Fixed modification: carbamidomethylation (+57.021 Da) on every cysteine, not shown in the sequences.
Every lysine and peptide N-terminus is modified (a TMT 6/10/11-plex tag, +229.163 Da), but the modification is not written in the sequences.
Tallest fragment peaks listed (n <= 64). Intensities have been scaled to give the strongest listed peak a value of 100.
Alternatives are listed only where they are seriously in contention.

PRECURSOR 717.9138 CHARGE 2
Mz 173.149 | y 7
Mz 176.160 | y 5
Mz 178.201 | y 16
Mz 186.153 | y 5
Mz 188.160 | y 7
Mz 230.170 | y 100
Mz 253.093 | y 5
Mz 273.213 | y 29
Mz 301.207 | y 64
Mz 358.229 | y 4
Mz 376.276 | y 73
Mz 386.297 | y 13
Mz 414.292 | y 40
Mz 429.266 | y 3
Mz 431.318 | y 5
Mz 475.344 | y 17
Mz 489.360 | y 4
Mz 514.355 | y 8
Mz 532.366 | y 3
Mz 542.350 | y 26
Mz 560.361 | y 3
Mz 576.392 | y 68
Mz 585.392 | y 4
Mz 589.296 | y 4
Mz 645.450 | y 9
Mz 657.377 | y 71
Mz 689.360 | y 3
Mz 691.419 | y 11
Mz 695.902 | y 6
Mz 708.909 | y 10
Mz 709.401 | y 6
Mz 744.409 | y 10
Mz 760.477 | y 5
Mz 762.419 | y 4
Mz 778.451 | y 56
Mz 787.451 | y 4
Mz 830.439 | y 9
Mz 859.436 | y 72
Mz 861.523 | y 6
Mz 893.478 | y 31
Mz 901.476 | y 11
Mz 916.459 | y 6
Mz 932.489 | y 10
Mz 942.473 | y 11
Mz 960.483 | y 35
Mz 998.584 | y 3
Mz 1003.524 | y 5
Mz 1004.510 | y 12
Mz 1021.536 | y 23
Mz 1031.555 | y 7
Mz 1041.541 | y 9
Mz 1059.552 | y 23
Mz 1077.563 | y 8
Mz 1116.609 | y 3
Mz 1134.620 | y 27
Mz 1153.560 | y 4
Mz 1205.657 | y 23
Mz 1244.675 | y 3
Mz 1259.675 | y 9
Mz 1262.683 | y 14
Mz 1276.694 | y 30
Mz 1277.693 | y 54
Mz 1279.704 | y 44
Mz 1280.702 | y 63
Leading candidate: ALQDSDTVK
Estimated confidence: 99%
Elemental formula: C56[13C]8H109N13[15N]2O21
Monoisotopic mass: 1433.8132 Da
Precursor error: -0.1 ppm
Share of listed intensity explained: 69%
Cleavages seen: 8 of 8
Observed mass: 1433.813 Da
Residues the ladder does not order: none
Peak identities: y1 (376.276) | y2 (475.344) | y3 (576.392) | y4 (691.419) | y5 (778.451) | y6 (893.478) | y7 (1021.536) | y8 (1134.620) | b1 (301.207) | b2 (414.292) | b3 (542.350) | b4 (657.377) | b5 (744.409) | b6 (859.436) | b7 (960.483) | b8 (1059.552) | y7-H2O (1003.524) | y7-NH3 (1004.510) | y8-H2O (1116.609) | b7-H2O (942.473) | b8-H2O (1041.541) | a1 (273.213) | a2 (386.297) | a3 (514.355) | a7 (932.489) | a8 (1031.555) | p-H2O^2 (708.909) | p-NH3^2 (709.401) | intact tag (230.170)

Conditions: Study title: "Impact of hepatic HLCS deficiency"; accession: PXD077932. Sample origin: Mus musculus. The sample: run type: fraction series; material: liver; genotype: Hlcs floxed; time: 24 h fasted; tmt mix: eGFP-injected control and iCre-injected Hlcs liver knockout; fraction: 15. The protein sample was treated with trypsin for digestion. Mass spectrometer Orbitrap Fusion Lumos, fragmentation HCD.